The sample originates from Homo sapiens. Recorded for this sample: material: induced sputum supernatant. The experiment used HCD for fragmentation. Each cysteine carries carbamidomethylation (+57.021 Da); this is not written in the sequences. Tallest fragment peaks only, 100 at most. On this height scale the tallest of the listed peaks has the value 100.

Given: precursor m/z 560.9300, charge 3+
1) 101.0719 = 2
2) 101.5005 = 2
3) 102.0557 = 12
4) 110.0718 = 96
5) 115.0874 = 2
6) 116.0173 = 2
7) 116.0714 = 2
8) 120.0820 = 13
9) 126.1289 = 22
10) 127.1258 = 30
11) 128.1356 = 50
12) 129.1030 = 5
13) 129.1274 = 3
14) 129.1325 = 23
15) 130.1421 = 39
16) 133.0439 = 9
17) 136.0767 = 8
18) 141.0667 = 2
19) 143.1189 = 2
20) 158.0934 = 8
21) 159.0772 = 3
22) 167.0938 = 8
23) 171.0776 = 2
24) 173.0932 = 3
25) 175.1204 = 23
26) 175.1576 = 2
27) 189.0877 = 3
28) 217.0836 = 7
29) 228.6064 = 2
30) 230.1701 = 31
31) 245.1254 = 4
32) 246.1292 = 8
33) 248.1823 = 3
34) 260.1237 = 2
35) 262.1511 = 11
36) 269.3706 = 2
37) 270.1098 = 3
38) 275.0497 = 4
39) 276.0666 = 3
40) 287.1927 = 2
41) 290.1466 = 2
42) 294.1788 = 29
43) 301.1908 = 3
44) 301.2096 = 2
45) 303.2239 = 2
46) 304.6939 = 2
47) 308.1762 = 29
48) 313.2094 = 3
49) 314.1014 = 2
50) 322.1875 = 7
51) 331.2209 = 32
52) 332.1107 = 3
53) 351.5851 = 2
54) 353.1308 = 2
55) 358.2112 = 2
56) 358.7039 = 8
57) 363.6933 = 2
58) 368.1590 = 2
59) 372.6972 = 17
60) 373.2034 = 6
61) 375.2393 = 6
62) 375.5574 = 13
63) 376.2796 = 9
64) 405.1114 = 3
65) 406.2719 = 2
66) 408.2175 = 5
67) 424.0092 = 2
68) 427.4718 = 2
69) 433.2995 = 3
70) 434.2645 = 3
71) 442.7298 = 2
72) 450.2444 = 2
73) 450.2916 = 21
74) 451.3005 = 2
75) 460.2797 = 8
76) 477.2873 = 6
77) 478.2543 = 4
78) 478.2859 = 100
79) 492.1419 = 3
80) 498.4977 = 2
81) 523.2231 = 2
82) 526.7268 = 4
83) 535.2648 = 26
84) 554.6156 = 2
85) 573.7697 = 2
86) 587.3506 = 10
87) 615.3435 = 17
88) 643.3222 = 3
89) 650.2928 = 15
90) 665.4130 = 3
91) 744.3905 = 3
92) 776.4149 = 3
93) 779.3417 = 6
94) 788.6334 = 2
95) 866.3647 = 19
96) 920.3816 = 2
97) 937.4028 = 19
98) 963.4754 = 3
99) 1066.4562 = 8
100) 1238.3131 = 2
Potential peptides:
1. TKTFHEASEDCISR (98%)
Chemical formula: C69H109N21O26S
Precursor error: +6.4 ppm
Share of listed intensity explained: 30%
Taxon: Homo sapiens
Neutral mass: 1679.768 Da
Order not shown by the fragments: T1-H5
Fragment assignments:
imm. E	102.0557
imm. H	110.0718
imm. F	120.0820
imm. C(cam)	133.0439
y1-NH3	158.0934
y1	175.1204
y2-NH3	245.1254
y2	262.1511
SED internal	332.1107
y3-NH3	358.2112
y3	375.2393
SEDC internal	492.1419
y4	535.2648
y5	650.2928
y6	779.3417
y7	866.3647
y8-NH3	920.3816
y8	937.4028
y9	1066.4562